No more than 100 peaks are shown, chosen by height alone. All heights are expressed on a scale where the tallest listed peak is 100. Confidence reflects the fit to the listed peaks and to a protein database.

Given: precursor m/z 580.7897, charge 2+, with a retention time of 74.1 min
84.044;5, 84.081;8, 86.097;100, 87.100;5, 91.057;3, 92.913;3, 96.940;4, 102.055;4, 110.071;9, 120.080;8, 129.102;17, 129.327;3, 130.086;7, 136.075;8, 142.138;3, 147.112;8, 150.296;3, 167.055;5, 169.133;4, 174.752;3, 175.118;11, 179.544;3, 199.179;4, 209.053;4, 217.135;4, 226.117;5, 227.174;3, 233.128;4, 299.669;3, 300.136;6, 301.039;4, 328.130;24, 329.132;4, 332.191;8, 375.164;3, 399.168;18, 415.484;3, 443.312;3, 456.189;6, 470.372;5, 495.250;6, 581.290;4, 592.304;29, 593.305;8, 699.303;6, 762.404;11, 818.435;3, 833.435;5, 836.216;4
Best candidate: C[Pyro-carbamidomethyl]ALAGLPYGGAK
Confidence: 0.70
Alternative assignments: something unlisted 0.30
Peak labels:
- 84.081: immonium K-NH3
- 86.097: immonium L/I
- 87.100: immonium L/I isotope
- 129.102: y1-H2O
- 130.086: y1-NH3
- 136.075: immonium Y
- 147.112: y1
- 300.136: a3
- 328.130: b3
- 329.132: b3 isotope
- 332.191: y4
- 375.164: internal-PYGG
- 399.168: b4
- 456.189: b5
- 495.250: y5
- 592.304: y6
- 593.305: y6 isotope
- 762.404: y8

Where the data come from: The sample under study is from Nitrospira moscoviensis. Sample conditions: run type: fraction series; strain: M-1; genome: NZ_CP011801.1; material: cells; medium: NOB mineral salts medium with nitrite; setting: membrane bioreactor, steady state; extract: soluble protein fraction, high pH reversed-phase fractionated; fraction: high pH fraction 4. Proteolysis was carried out with trypsin. The instrument used was Q Exactive.